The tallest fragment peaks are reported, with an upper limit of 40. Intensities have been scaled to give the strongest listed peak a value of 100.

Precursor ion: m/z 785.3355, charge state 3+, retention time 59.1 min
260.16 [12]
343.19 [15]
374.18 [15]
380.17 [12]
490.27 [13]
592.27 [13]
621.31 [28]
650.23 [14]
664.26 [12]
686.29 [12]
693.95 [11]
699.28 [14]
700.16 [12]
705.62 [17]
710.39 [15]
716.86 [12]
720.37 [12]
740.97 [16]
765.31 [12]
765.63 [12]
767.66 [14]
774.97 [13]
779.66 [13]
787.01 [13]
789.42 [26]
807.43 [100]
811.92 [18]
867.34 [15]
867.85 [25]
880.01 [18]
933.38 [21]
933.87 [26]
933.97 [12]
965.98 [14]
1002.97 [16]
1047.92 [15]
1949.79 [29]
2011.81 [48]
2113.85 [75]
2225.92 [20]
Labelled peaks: 710.39: y6, 807.43: y7, 867.34: y14++, 2011.81: y16, 2225.92: y18, 343.19: b4, 490.27: b5, 621.31: b6, 789.42: y7-H2O, 1047.92: y17-H2O++, 779.66: parent-NH3+++
Assignment: AGLTFMC(cam)NC(cam)DM(ox)ETPTPLDHK
Match confidence: good, 90%
Modified residues: carbamidomethylation on C7, carbamidomethylation on C9 and oxidation on M11 | Formula: C97H152N26O34S4 | Calculated mass: 2352.9847 Da | Error: -0.0 ppm | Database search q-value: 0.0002 | Residues whose order the peaks leave open: A1-G2, L3-T4, C7-T13, T15-K20

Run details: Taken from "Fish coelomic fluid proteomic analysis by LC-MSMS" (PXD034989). Cleavage enzyme: trypsin. Acquisition instrument: timsTOF Pro.